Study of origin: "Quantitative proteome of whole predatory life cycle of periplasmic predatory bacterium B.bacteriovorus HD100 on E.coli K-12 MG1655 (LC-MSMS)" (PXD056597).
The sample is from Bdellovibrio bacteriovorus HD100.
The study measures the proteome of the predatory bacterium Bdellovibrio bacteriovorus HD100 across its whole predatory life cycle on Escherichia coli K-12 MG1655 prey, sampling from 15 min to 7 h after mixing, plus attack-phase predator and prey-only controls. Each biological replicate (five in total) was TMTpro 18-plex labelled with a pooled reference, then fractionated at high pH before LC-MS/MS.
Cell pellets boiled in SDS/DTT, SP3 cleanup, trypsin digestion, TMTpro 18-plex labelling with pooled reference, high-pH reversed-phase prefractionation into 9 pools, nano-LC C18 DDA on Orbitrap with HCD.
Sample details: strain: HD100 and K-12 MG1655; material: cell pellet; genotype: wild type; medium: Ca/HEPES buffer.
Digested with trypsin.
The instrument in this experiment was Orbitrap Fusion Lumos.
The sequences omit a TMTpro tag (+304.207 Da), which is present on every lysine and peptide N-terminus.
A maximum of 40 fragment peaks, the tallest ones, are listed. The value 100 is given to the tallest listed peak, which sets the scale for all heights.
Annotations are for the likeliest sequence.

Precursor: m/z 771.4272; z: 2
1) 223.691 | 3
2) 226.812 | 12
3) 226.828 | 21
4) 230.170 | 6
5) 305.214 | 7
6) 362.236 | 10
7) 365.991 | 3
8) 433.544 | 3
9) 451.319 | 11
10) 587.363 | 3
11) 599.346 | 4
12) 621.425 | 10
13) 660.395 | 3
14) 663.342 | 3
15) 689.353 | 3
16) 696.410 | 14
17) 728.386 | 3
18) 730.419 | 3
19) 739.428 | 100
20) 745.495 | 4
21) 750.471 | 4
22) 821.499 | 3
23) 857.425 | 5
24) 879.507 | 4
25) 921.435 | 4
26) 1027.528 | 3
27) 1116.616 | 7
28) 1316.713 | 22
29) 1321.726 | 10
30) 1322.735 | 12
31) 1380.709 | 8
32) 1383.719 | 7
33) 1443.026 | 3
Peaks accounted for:
| m/z | ion |
|---|---|
| 451.319 | y1 +K |
| 621.425 | y3 +GL |
| 750.471 | y4 +E |
| 879.507 | y5 +E |
| 362.236 | b1 +G |
| 663.342 | b4 +PGM(ox) |
| 921.435 | b6 +EE |
| 1116.616 | y8-CH4SO |
| 599.346 | b4-CH4SO |
| 728.386 | b5-CH4SO |
| 739.428 | precursor-CH4SO++ |
| 305.214 | intact tag |
Call: GPGM(ox)EEGLK 90%
Elemental formula: C54[13C]14H114N12[15N]4O21S | Theoretical neutral mass: 1540.8416 Da | Backbone bonds with an ion: 5 of 8 | From protein: 2-dehydro-3-deoxyphosphooctonate aldolase (kdsA, P61653) | Neutral mass: 1540.840 Da | Order not shown by the fragments: P2-M4, G7-L8